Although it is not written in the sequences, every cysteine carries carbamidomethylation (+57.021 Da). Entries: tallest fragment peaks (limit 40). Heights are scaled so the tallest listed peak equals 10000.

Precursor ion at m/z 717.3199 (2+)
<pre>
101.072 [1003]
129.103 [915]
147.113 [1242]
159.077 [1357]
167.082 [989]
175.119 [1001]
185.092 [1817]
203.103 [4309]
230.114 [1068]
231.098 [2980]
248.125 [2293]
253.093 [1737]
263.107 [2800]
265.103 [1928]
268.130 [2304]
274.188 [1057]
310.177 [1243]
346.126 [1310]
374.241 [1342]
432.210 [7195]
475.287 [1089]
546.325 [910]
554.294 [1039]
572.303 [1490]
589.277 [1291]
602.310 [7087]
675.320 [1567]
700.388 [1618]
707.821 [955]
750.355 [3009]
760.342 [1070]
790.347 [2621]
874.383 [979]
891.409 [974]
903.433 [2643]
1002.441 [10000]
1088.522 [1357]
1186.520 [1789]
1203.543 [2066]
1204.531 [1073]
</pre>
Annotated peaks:
147.113: y1
310.177: y2
675.320: y5
790.347: y6
903.433: y7
1088.522: y9
1203.543: y10
231.098: b2
346.126: b3
129.103: y1-H2O
1186.520: y10-NH3
203.103: a2
101.072: Q immonium
Assignment: TEDGQLDNNHYK
Match probability: 99%
Modifications: none; Formula: C59H88N18O24; Monoisotopic mass: 1432.6219 Da; Error: +2.3 ppm; Source protein: DNA excision repair protein ERCC-6 (ERCC6, A0A8V0ZFC4); Residues: 1175-1186; Organism: Gallus gallus; Measured neutral mass: 1432.625 Da; Order not shown by the fragments: T1-E2, G4-Q5, N8-H10

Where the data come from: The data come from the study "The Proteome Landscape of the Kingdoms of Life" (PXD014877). Proteolysis was carried out with trypsin. MS instrument: Q Exactive | fragmentation: HCD.